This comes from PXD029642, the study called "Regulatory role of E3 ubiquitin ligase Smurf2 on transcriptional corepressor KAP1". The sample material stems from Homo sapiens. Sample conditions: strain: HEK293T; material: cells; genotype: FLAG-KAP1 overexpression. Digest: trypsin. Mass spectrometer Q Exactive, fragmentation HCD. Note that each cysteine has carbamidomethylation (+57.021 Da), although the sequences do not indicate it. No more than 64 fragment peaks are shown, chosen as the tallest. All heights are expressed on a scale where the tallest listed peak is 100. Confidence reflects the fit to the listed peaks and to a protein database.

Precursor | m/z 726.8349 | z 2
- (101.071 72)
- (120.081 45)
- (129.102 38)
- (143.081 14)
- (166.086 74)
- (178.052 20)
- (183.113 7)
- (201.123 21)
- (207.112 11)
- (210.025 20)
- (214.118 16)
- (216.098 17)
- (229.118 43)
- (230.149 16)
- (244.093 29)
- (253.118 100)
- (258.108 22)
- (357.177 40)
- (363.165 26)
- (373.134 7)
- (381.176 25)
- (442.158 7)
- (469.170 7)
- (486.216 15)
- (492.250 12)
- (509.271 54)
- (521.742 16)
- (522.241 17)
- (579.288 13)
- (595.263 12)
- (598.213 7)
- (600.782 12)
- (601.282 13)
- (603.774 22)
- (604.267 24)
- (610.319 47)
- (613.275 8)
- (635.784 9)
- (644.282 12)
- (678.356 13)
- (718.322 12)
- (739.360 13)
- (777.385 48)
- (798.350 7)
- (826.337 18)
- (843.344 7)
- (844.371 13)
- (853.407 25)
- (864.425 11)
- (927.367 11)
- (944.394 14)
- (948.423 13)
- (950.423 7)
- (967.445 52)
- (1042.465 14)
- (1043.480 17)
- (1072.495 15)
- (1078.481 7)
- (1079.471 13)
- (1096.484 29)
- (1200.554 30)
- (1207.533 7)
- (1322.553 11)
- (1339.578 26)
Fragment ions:
253.118  y2
166.086  y1
101.071  imm. Q
509.271  y4
967.445  y8
610.319  y5
120.081  imm. F
229.118  b2
357.177  b3
1200.554  b10
1096.484  y9
244.093  int. DQ
363.165  y3-H2O
1339.578  y11
381.176  y3
853.407  y7
604.267  y10-NH3(2+)
603.774  y10-H2O(2+)
258.108  int. QE
201.123  a2
216.098  int. QS
230.149  int. TK
486.216  b4
1072.495  b9
944.394  b8
1079.471  y9-NH3
601.282  b10(2+) iso1
739.360  y6
718.322  precursor-NH3(2+)
492.250  y4-NH3
600.782  b10(2+)
927.367  b8-NH3
1322.553  y11-NH3
635.784  b11-NH3(2+)
373.134  int. DQE
1207.533  y10-NH3
950.423  y8-NH3
843.344  b7
1078.481  y9-H2O
Sequence: IDQENNETKQSF [0.99]
Modified residues: none
Theoretical neutral mass: 1451.6529 Da
Precursor mass error: +1.6 ppm
Matched intensity: 73%
Bonds covered: 11 of 11
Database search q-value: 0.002
From protein: Zinc finger protein 250 (ZNF250, P15622)
Taxon: Homo sapiens
Measured neutral mass: 1451.655 Da
Peptide ends: one end was not made by the enzyme